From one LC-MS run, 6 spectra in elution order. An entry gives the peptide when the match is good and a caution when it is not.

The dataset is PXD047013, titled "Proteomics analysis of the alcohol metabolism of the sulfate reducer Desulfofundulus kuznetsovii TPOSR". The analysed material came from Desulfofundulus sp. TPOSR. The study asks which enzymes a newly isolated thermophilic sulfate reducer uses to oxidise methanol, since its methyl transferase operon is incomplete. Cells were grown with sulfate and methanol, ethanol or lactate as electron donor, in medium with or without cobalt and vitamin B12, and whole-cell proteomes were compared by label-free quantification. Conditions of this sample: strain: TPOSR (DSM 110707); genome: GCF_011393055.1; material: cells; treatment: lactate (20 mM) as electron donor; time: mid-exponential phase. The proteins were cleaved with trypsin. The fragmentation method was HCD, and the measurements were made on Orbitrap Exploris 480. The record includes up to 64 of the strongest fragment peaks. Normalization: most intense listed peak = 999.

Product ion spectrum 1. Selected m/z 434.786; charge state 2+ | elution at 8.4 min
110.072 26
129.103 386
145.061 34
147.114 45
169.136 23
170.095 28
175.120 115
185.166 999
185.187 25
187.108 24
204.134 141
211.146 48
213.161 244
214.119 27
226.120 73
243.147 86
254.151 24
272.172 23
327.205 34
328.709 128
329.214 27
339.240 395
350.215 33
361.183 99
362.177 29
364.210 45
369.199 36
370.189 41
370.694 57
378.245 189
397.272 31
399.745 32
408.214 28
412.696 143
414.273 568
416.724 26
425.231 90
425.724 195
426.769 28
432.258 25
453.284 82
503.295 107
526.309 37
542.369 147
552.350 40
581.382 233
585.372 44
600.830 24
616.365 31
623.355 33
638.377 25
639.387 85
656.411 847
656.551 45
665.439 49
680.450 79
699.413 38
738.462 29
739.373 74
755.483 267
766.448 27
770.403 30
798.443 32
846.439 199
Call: LVNKPLKG
Match confidence: 99%
Chemical formula: C40H73N11O10 | Calculated mass: 867.5542 Da
Fragment annotation:
185.17  a2
187.11  y2-NH3
204.13  y2
211.15  PL internal
213.16  b2
214.12  VN internal
243.15  NK internal
327.21  b3
328.71  y6²⁺
339.24  KPL internal
378.25  y7²⁺
397.27  b7²⁺
414.27  y4
453.28  NKPL internal
542.37  y5
552.35  b5
639.39  y6-NH3
656.41  y6
665.44  b6
738.46  y7-NH3
755.48  y7

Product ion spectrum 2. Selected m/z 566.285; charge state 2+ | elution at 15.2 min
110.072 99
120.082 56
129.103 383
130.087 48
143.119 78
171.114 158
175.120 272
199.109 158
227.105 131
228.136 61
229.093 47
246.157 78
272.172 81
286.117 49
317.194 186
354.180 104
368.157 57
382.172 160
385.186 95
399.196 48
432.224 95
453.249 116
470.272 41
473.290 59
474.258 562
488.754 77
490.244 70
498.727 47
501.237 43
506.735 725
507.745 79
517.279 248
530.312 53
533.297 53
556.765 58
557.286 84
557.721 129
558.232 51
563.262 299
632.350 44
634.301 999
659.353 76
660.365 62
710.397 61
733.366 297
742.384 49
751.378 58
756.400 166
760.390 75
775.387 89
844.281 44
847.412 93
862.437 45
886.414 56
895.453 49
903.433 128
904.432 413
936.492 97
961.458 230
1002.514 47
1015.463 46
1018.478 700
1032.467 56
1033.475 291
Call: LGGGNVAMDAAR
Match confidence: 50%
Lower-ranked matches: IGGGNVAMDAAR [50%]
Fragment annotation for the leading candidate:
143.12  a2
171.11  b2
175.12  y1
228.14  b3
229.09  GGN internal
246.16  y2
286.12  GGGN internal
317.19  y3
382.17  b5-NH3
399.20  b5
432.22  y4
557.29  p-H2O²⁺
563.26  y5
634.30  y6
733.37  y7
847.41  y8
886.41  b10
904.43  y9
961.46  y10
1018.48  y11

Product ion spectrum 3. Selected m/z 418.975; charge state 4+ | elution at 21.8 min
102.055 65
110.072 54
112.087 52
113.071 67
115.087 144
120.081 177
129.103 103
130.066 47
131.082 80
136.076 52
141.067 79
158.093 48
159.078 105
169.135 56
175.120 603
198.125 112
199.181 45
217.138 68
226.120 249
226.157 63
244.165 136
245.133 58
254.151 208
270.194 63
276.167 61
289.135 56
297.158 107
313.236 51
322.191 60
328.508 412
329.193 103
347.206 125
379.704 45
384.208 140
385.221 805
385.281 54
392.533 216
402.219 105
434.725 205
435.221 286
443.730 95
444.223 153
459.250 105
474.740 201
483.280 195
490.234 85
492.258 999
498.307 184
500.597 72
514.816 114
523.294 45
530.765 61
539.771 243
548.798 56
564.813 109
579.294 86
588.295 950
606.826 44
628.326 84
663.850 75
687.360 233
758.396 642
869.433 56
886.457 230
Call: RLDLPVRDYTD[-18.0106]ATR
Match confidence: 75%
Lower-ranked matches: RLDLPVRDYT[-18.0106]DATR [10%]
Fragment annotation for the leading candidate:
112.09  Imm-R-NH3
136.08  Imm-Y
158.09  y1-NH3
175.12  y1
270.19  b2
276.17  y2
329.19  y3-H2O
347.21  y3
385.22  b3
392.53  y10³⁺
444.22  y4
483.28  b8²⁺
490.23  y8²⁺
498.31  b4
530.77  y9-H2O²⁺
539.77  y9²⁺
564.81  b9²⁺
579.29  y10-H2O²⁺
588.30  y10²⁺
606.83  b10-NH3²⁺
663.85  b11²⁺

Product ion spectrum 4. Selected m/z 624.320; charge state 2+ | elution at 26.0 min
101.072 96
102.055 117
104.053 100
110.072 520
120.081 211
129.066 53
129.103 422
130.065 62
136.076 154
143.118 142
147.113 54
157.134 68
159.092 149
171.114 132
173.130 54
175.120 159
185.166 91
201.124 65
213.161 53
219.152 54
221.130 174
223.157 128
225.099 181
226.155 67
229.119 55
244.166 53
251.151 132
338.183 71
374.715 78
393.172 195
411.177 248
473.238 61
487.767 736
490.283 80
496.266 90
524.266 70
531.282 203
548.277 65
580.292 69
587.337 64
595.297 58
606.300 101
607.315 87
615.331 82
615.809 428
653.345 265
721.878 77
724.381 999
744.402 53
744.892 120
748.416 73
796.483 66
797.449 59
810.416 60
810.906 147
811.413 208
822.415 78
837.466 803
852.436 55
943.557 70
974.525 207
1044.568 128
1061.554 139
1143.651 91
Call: WSHLAYRPFA
Match confidence: 99%
Chemical formula: C61H82N16O13 | Calculated mass: 1246.6247 Da
Fragment annotation:
110.07  Imm-H
120.08  Imm-F
136.08  Imm-Y
159.09  Imm-W
223.16  HL-CO internal
225.10  SH internal
251.15  HL internal
338.18  SHL internal
393.17  b3-H2O
411.18  b3
487.77  y8²⁺
490.28  y4
496.27  a4
524.27  b4
531.28  y9²⁺
595.30  b5
615.81  p-NH3²⁺
653.35  y5
724.38  y6
837.47  y7
974.53  y8
1061.55  y9

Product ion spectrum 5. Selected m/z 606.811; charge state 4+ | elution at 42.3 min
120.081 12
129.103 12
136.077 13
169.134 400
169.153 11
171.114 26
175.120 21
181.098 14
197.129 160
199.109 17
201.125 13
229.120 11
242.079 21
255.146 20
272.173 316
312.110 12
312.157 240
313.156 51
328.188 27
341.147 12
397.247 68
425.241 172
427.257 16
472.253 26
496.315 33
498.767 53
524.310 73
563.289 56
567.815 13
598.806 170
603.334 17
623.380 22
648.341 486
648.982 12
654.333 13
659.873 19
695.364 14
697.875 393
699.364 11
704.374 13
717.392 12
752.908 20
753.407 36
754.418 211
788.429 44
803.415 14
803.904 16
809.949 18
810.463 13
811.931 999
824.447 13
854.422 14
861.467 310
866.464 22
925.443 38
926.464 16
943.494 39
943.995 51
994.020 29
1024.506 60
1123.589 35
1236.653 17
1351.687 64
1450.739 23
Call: SN[-17.0265]GVPTYFAADIAYHLDKFRR
Match confidence: 40%
Fragment annotation:
120.08  Imm-F
136.08  Imm-Y
175.12  y1
242.08  b3
341.15  b4
567.82  y8²⁺
603.33  y9²⁺
659.87  y10²⁺
695.36  y17³⁺
717.39  y11²⁺
752.91  y12²⁺
788.43  y13²⁺
943.49  y15²⁺
944.00  y15²⁺+i
994.02  y16²⁺

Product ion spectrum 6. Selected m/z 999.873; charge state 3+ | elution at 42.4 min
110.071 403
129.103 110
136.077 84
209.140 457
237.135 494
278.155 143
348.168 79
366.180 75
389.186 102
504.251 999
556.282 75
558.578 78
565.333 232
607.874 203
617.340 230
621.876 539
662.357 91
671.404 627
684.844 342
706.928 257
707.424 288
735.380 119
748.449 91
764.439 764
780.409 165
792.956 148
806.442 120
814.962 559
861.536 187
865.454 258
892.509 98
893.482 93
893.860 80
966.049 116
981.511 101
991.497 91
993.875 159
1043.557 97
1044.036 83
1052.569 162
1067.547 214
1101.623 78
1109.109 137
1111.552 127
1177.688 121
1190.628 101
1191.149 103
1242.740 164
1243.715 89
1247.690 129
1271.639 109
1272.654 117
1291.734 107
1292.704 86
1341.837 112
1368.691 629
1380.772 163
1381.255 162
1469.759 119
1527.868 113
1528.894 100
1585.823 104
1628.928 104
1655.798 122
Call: HVELLRLPGGGLVADTPGFSSLYLPEMK via the M+1 peak
Match confidence: 99%
Chemical formula: C137H218N34O39S | Calculated mass: 2995.5841 Da
Fragment annotation:
110.07  Imm-H
129.10  y1-H2O
136.08  Imm-Y
209.14  a2
237.14  b2
278.16  y2
348.17  b3-H2O
366.18  b3
389.19  y3-H2O
504.25  y4
565.33  b11²⁺
617.34  y5
621.88  b12²⁺
671.40  b13²⁺
684.84  y12²⁺
706.93  b14²⁺
707.42  b14²⁺+i
735.38  y13²⁺
748.45  b6
764.44  b15²⁺
780.41  y6
806.44  b16-NH3²⁺
814.96  b16²⁺
861.54  b7
893.48  y7
991.50  y19²⁺
993.88  p-NH3³⁺
1043.56  b21-H2O²⁺
1044.04  b21-NH3²⁺
1052.57  b21²⁺
1067.55  y9
1109.11  b22²⁺
1190.63  b23²⁺
1242.74  b12
1271.64  y11
1368.69  y12
1469.76  y13
1527.87  b15
1628.93  b16
1655.80  y15